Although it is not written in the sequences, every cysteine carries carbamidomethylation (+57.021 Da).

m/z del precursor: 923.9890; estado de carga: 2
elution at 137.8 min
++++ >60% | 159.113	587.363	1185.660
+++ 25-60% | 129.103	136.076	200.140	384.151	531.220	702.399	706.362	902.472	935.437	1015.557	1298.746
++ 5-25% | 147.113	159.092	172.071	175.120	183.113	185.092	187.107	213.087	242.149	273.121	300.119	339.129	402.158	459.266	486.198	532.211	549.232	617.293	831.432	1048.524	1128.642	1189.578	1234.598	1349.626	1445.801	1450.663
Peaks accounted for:
- 147.11: y1 +K
- 587.36: y5
- 702.40: y6 +N(+0.98)
- 831.43: y7 +E
- 902.47: y8 +A
- 1015.56: y9 +L
- 1128.64: y10 +L
- 1185.66: y11 +G
- 1298.75: y12 +L
- 1445.80: y13 +F
- 402.16: b4
- 549.23: b5 +F
- 129.10: y1-H2O
- 213.09: b2-H2O
- 384.15: b4-H2O
- 531.22: b5-H2O
- 532.21: b5-NH3
- 172.07: internal GN
- 273.12: internal TGN
Matches:
1) ETGNFLGLLAEN(+0.98)GRLNK, probability 0.98
Calculated mass: 1845.9585 Da
Mass error: +2.7 ppm
Explained intensity: 58%
Organism: Caenorhabditis elegans

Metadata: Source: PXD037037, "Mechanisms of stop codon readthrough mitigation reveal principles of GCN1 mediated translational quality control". Species listed for the study: Caenorhabditis elegans and Homo sapiens. The peptides come from proteins digested with trypsin. MS instrument: Q Exactive HF | fragmentation: HCD.